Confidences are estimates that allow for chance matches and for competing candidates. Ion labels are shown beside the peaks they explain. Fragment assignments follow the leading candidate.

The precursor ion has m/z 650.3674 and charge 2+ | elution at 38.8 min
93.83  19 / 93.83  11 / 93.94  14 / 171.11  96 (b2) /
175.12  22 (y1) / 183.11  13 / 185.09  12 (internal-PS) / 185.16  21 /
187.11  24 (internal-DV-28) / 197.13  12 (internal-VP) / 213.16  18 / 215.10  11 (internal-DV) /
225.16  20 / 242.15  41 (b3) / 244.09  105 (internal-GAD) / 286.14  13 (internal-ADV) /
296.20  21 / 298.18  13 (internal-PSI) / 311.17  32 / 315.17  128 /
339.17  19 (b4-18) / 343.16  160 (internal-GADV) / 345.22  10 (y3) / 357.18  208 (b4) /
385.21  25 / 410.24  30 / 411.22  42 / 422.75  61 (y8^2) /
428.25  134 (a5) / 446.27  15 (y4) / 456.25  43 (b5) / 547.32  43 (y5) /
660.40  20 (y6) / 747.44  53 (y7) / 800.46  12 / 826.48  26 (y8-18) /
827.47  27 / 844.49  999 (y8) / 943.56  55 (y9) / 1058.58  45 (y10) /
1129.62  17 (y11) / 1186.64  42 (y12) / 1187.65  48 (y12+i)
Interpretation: IGADVPSITTGLR (99%)
Mods: none
Molecular formula: C56H98N16O19
Calculated monoisotopic mass: 1298.7194 Da
Precursor mass error: +0.6 ppm
Intensity explained: 84%
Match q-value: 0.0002
Neutral mass: 1298.720 Da
Residues whose order the peaks leave open: G11-L12

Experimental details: Derived from Prevotella intermedia ATCC 25611 = DSM 20706. Sample details: strain: ATCC 25611. Proteins were proteolysed with trypsin. Acquired on Orbitrap Fusion Lumos with HCD.